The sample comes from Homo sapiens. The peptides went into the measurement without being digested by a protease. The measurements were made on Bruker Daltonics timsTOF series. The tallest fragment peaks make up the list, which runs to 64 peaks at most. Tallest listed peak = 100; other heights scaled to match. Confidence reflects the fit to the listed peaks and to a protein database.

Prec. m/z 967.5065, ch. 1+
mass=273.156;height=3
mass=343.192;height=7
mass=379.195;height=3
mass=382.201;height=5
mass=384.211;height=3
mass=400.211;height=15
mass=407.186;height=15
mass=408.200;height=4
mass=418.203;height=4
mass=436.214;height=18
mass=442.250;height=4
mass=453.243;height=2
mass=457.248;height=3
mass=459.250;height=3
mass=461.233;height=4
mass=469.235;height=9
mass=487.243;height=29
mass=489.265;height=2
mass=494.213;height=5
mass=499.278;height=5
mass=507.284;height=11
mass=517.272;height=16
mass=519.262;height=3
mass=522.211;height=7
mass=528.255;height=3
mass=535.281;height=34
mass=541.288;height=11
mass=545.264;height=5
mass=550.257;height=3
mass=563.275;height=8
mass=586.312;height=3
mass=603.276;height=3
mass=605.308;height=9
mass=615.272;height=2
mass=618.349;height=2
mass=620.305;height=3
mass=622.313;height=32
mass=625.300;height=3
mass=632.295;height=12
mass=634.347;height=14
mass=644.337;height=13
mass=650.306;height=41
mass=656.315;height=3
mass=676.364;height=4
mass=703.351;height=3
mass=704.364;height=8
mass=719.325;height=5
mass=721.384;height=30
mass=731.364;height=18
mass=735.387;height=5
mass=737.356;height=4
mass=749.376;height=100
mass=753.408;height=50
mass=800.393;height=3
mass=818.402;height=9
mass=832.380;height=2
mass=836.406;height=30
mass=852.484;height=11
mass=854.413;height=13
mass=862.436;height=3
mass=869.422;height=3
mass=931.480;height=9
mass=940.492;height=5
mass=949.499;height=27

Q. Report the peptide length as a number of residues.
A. 9 residues long.

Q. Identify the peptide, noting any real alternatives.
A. DVKGSYVSI 99%

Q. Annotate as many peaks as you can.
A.
ion	m/z
y(6)	625.300
y(7)	753.408
y(8)	852.484
b(3)	343.192
b(4)	400.211
b(5)	487.243
b(6)	650.306
b(7)	749.376
b(8)	836.406
y(7)-18	735.387
b(4)-18	382.201
b(5)-18	469.235
b(6)-18	632.295
b(7)-18	731.364
b(8)-18	818.402
a(5)	459.250
a(6)	622.313
a(7)	721.384
parent-18	949.499
internal KGS	273.156
internal GSYV	407.186
internal KGSY	436.214

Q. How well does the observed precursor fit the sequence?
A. The m/z should be 967.5095 in theory, so the error is -3.1 ppm.

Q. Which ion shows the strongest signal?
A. The signal at m/z 749.376 corresponds to b(7), namely the first 7 residues (DVKGSYV), charge 1+.

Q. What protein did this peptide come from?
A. Spliceosome RNA helicase DDX39B (DDX39B, Q13838), residues 34 to 42.

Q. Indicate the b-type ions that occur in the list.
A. b3, b4, b5, b6, b7 and b8.